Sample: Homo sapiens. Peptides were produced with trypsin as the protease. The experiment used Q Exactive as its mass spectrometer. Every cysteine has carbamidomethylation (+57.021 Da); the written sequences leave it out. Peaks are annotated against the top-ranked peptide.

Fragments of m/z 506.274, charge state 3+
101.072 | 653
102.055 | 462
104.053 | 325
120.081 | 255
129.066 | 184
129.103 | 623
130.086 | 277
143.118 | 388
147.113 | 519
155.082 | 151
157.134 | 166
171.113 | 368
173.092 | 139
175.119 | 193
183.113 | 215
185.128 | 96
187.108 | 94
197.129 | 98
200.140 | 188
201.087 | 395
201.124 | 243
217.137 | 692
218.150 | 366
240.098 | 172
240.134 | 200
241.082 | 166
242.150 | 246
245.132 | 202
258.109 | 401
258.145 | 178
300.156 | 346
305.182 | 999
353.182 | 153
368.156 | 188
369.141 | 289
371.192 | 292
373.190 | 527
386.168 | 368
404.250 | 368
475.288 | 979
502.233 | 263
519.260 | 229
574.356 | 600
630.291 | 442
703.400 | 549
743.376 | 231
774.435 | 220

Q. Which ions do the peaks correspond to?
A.
m/z 147.113: y(1) +K
m/z 218.150: y(2) +A
m/z 305.182: y(3) +S
m/z 404.250: y(4) +V
m/z 475.288: y(5) +A
m/z 574.356: y(6) +V
m/z 703.400: y(7) +E
m/z 774.435: y(8) +A
m/z 245.132: b(2) +ML
m/z 373.190: b(3) +Q
m/z 502.233: b(4) +E
m/z 630.291: b(5) +Q
m/z 743.376: b(6) +L
m/z 129.103: y(1)-18
m/z 130.086: y(1)-17
m/z 200.140: y(2)-18
m/z 201.124: y(2)-17
m/z 217.137: a(2)
m/z 143.118: int(VA-28)
m/z 157.134: int(LA-28)
m/z 171.113: int(VA)
m/z 173.092: int(AE-28)
m/z 185.128: int(LA)
m/z 187.108: int(VS)
m/z 201.087: int(AE)
m/z 240.098: int(QE-18)
m/z 240.134: int(AVS-18)
m/z 242.150: int(LQ)
m/z 258.109: int(QE)
m/z 258.145: int(AVS)
m/z 300.156: int(AEV)
m/z 353.182: int(LQE-18)
m/z 368.156: int(QEQ-18)
m/z 371.192: int(LQE)
m/z 386.168: int(QEQ)
m/z 101.072: imm Q
m/z 102.055: imm E
m/z 104.053: imm M

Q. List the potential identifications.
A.
1. MLQEQLAEVAVSAK [secure]

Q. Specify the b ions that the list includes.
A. b2, b3, b4, b5 and b6.

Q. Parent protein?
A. Collagen alpha-2(IX) chain (COL9A2, Q14055), residues 532 to 545.

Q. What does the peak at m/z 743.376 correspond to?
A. mz=743.376; ion=b(6); description=the first 6 residues (MLQEQL), charge 1+